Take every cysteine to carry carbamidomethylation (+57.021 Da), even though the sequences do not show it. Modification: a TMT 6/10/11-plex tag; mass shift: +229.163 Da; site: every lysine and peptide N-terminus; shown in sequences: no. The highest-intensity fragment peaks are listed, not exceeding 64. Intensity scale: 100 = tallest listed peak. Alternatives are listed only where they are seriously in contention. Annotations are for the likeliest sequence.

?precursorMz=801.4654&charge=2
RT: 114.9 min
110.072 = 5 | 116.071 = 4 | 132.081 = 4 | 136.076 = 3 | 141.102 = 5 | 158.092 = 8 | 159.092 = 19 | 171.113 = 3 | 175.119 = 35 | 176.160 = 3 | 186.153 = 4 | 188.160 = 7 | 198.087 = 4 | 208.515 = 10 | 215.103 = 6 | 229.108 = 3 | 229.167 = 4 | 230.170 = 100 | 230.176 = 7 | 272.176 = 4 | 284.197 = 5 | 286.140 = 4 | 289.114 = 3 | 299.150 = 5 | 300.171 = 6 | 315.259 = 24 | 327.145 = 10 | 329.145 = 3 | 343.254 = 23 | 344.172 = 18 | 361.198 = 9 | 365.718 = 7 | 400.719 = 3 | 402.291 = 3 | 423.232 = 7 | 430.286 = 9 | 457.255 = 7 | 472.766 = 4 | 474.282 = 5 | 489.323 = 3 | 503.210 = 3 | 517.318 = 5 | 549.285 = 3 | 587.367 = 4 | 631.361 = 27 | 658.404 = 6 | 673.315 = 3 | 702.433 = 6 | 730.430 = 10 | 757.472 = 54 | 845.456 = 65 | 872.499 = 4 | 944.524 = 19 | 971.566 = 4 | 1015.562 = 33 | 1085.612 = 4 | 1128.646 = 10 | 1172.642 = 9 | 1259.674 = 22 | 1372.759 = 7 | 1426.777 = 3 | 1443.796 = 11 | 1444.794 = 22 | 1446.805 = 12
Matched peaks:
175.119: y1 +R
361.198: y2 +W
474.282: y3 +L
587.367: y4 +L
658.404: y5 +A
757.472: y6 +V
872.499: y7 +D
971.566: y8 +V
1085.612: y9 +N
1172.642: y10 +S
1259.674: y11 +S
343.254: b1 +I
430.286: b2 +S
517.318: b3 +S
631.361: b4 +N
730.430: b5 +V
845.456: b6 +D
944.524: b7 +V
1015.562: b8 +A
1128.646: b9 +L
158.092: y1-NH3
344.172: y2-NH3
457.255: y3-NH3
315.259: a1
402.291: a2
489.323: a3
702.433: a5
171.113: VA internal
215.103: VD internal
272.176: LW-CO internal
284.197: VAL internal
286.140: DVA internal
289.114: SSN internal
300.171: LW internal
329.145: NVD internal
159.092: W immonium
230.170: tag ion
Interpretation: ISSNVDVALLWR
Estimated probability: 99%
Also possible: n/a
Modified residues: only the fixed ones | Molecular formula: C70[13C]4H121N18[15N]O20 | Calculated mass: 1600.9140 Da | Bonds covered: 11 of 11 | Protein match: Microsomal triglyceride transfer protein large subunit (MTTP, P55157) | Residues: 59-70

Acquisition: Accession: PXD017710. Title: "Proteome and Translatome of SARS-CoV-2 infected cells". In terms of species, the sample is from Homo sapiens. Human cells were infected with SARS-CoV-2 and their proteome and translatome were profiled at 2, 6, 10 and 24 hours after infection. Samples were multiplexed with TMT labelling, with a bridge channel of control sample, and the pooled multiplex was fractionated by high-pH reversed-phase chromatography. Experimental condition: run type: fraction series; material: cells; fraction: 7. Enzyme: trypsin. Fragment spectra were generated by HCD and measured on Q Exactive HF.